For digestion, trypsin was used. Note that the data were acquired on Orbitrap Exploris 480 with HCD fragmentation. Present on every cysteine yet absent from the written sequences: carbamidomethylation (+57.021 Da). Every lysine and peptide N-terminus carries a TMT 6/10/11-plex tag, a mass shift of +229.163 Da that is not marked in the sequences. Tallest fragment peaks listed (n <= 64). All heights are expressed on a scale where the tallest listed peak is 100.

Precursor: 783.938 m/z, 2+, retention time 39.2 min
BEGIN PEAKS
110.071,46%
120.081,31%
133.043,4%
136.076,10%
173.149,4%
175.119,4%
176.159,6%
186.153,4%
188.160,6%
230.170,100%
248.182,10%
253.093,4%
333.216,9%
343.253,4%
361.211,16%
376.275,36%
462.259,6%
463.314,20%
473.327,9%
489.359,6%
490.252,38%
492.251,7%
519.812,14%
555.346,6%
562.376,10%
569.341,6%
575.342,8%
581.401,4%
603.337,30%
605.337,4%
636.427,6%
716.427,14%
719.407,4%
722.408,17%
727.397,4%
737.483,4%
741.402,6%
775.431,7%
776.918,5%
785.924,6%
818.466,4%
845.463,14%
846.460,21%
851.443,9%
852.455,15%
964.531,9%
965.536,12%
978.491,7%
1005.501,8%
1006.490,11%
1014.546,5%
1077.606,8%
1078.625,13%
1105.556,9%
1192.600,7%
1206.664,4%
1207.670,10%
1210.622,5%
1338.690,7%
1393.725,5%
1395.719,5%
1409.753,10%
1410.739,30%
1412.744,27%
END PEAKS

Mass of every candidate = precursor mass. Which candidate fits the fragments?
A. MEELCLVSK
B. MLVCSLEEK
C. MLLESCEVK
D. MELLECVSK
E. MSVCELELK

The answer is MELLECVSK, option D. Matching the b and y ions to the spectrum gives 8 for A, 3 for B, 5 for C, 14 for D and 4 for E.

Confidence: secure, 99%
Labelled peaks: y1 376.275 | y2 463.314 | y3 562.376 | y4 722.408 | y5 851.443 | y6 964.531 | y7 1077.606 | y8 1206.664 | b1 361.211 | b2 490.252 | b3 603.337 | b4 716.427 | b5 845.463 | b6 1005.501 | a1 333.216 | a2 462.259 | a3 575.342 | parent-NH3²⁺ 775.431 | immonium C(cam) 133.043 | tag ion 230.170